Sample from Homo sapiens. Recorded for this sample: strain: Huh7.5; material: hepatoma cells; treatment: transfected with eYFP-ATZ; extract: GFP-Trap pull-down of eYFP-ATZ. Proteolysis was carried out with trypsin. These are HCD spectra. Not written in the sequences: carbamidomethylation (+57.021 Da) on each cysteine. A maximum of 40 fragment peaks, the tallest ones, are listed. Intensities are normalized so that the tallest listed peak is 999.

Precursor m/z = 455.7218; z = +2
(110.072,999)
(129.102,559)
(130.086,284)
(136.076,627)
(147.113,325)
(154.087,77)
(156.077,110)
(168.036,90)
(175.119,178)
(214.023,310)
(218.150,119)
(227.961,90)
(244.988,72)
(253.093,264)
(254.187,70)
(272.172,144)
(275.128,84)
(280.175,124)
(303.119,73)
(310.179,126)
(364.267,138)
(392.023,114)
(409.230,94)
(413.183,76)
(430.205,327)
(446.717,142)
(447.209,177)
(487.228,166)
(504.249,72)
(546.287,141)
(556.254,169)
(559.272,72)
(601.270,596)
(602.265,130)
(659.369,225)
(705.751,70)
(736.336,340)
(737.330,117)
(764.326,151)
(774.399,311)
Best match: RTGDGNYK (high, 95%)
Chemical formula: C37H59N13O14
Precursor mass error: -1.5 ppm
Intensity explained: 47%
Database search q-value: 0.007
Protein's organism: Homo sapiens
Order not shown by the fragments: R1-D4
Annotation: 129.102: y1-18, 130.086: y1-17, 136.076: immonium Y, 147.113: y1, 310.179: y2, 413.183: b4-17, 430.205: b4, 446.717: p-18^2, 447.209: p-17^2, 487.228: b5, 601.270: b6, 736.336: a7, 764.326: b7